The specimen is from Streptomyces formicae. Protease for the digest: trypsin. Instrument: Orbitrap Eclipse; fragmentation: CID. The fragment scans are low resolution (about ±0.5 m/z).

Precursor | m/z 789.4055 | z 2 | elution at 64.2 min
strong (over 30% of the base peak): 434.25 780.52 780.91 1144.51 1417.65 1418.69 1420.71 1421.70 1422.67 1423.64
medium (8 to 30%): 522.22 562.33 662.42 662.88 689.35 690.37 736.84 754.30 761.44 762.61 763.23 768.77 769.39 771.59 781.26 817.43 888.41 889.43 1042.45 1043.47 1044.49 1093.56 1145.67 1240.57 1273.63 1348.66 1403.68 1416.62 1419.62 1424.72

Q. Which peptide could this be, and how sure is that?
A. [+304.2071]-EQQAQGFFYR [0.99]

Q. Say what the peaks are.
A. 434.25 = b1, 562.33 = b2, 662.42 = a3, 689.35 = y5, 690.37 = b3, 761.44 = b4, 762.61 = b4 M+1, 780.52 = parent-H2O 2+, 817.43 = y6, 888.41 = y7, 889.43 = b5, 1093.56 = b7, 1144.51 = y9, 1145.67 = y9 M+1, 1240.57 = b8, 1403.68 = b9